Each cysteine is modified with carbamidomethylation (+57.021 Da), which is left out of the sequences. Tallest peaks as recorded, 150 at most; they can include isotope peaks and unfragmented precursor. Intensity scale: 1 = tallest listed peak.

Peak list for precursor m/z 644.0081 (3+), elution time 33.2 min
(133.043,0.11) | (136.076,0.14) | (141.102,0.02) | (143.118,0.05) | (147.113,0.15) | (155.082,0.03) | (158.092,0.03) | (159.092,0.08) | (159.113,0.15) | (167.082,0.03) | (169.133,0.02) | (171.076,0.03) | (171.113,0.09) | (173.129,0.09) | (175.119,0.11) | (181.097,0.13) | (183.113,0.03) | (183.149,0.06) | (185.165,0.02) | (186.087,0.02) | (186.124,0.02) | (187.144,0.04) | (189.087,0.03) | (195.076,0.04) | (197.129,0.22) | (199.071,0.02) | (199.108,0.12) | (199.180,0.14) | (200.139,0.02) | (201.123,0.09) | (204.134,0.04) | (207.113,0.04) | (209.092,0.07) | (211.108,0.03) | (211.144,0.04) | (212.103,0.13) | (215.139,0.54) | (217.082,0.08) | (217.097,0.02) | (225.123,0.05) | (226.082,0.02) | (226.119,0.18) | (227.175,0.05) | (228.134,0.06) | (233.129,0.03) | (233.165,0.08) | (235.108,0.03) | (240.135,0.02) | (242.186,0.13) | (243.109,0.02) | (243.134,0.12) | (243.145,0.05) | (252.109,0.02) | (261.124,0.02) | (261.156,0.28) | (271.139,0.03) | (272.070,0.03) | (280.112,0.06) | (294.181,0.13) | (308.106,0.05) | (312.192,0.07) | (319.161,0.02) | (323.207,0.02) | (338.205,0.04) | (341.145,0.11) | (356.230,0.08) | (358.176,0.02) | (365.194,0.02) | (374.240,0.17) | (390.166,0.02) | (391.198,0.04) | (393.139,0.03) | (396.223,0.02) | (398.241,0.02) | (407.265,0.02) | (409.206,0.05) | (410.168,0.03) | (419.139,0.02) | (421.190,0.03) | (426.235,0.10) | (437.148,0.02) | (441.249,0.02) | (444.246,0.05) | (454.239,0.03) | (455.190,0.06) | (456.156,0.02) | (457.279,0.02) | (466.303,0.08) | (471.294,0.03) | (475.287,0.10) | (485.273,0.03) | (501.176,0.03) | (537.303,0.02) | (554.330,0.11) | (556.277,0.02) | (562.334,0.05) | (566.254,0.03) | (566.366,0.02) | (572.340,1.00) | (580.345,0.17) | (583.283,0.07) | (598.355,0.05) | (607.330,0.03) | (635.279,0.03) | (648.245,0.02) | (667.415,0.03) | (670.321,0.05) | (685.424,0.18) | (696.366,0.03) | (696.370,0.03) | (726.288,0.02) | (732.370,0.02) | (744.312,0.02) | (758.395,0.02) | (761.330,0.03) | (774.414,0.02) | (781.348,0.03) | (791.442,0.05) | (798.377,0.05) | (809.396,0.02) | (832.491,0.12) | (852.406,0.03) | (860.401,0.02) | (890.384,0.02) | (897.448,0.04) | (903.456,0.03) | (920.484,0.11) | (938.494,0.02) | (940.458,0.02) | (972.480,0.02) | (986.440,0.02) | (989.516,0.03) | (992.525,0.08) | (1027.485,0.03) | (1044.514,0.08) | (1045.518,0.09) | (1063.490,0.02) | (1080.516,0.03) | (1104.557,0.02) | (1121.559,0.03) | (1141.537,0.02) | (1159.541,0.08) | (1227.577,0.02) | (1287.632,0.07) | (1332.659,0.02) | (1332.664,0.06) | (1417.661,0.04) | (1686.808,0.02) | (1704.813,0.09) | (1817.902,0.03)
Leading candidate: EILKNPNECFLPTLNK
Posterior probability: 0.99
Modifications: only the fixed ones
Precursor mass error: -0.3 ppm
Cleavages seen: 11 of 15
Protein match: Mediator of RNA polymerase II transcription subunit 14 (PF3D7_0709300, Q8IBZ6)
Protein positions: 145-160
Taxon: Plasmodium falciparum
Order taken from the database: E1-I2, L3-N5, P6-N7
Matched peaks: 572.340: y5 | 215.139: a2 | 261.156: y2 | 685.424: y6 | 374.240: y3 | 580.345: b5-H2O | 147.113: y1 | 199.180: internal-IL-CO | 242.186: internal-LK | 294.181: internal-LPT-H2O | 181.097: internal-PT-H2O | 212.103: internal-NP | 243.134: b2 | 832.491: y7 | 199.108: internal-PT | 920.484: b8-H2O | 341.145: internal-PNE | 133.043: Imm-C(cam) | 554.330: y5-H2O | 475.287: y4 | 426.235: internal-PTLN | 171.113: internal-PT-CO | 356.230: y3-H2O | 992.525: y8 | 466.303: b4-H2O | 312.192: internal-LPT | 280.112: internal-CF-CO | 1332.664: y11 | 228.134: internal-LN | 183.149: internal-LP-CO | 455.190: internal-NPNE | 791.442: b7-H2O | 243.145: y2-H2O | 308.106: internal-CF | 225.123: b2-H2O | 227.175: internal-IL | 598.355: b5 | 338.205: b3-H2O | 211.144: internal-LP | 501.176: internal-PNEC | 421.190: internal-CFL | 1080.516: b9-H2O | 761.330: internal-PNECFL | 1121.559: y9 | 667.415: y6-H2O | 454.239: internal-KNPN | 419.139: internal-ECF-H2O | 938.494: b8 | 200.139: internal-LN-CO | 396.223: b7-H2O 2+ | 457.279: y4-H2O | 1227.577: b10-H2O | 437.148: internal-ECF | 648.245: internal-PNECF

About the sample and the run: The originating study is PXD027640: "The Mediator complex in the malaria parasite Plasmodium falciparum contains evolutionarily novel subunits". Species of origin: Plasmodium falciparum 3D7. The study asks whether Plasmodium falciparum has a Mediator complex. It identifies interaction partners of the conserved Mediator subunit PfMed31 by co-immunoprecipitation of HA-tagged PfMed31 from parasites, followed by mass spectrometry. Only one pull-down run is deposited. Proteolysis: trypsin. Spectra from Q Exactive.